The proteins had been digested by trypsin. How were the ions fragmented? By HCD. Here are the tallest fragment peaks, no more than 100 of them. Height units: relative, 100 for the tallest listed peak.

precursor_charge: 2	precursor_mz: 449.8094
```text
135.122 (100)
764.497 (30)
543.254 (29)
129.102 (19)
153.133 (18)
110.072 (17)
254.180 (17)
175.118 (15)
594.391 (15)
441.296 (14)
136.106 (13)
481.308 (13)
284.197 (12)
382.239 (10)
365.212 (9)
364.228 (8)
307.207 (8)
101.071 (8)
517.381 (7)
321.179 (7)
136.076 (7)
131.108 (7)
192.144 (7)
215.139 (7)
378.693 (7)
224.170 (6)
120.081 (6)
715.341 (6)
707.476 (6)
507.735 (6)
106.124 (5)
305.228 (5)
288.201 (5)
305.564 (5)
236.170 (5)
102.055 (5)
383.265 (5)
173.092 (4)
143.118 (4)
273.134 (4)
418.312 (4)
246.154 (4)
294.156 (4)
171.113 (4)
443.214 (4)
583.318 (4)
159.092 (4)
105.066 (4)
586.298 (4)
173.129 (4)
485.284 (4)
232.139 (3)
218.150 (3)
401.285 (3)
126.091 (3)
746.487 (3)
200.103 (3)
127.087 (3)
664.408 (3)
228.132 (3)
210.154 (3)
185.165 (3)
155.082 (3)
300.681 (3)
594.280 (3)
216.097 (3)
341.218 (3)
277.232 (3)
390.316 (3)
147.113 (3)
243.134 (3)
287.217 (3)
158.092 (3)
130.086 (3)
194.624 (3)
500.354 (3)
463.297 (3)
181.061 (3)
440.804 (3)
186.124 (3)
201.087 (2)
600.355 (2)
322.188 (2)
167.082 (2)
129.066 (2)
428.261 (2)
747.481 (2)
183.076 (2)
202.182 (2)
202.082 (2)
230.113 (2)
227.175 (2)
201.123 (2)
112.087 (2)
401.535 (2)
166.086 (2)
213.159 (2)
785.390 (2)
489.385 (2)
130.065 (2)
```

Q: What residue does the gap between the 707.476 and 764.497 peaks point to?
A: The difference is 57.021, which corresponds to glycine (G), residue mass 57.021.

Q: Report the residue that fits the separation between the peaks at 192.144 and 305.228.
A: The gap comes to 113.084. The residue that fits is leucine or isoleucine (L/I), residue mass 113.084.

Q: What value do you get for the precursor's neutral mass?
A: From (m/z − 1.00728) × 2 we get 897.604 Da.

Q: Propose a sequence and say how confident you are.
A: K(+6.02)GILQSLK(+6.02)
Conf.: 99%

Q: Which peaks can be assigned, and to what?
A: 101.071 (Imm-Q), 135.122 (y1-18), 136.106 (y1-17), 153.133 (y1), 175.118 (b2-17), 192.144 (b2), 277.232 (a3), 284.197 (int(GIL)), 287.217 (b3-18), 288.201 (b3-17), 305.228 (b3), 390.316 (a4), 401.285 (b4-17), 418.312 (b4), 440.804 (p-18^2), 441.296 (p-17^2), 463.297 (y4-18), 481.308 (y4), 594.391 (y5), 707.476 (y6), 746.487 (b7), 764.497 (y7)

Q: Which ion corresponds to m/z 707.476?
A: Peak m/z 707.476 -> y6: the last 6 residues (ILQSLK), charge 1+.

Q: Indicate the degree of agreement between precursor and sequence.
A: The error is -0.8 ppm, given a calculated m/z of 449.8098.

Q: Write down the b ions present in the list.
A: b2, b3, b4 and b7.

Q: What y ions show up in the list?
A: y1, y4, y5, y6 and y7.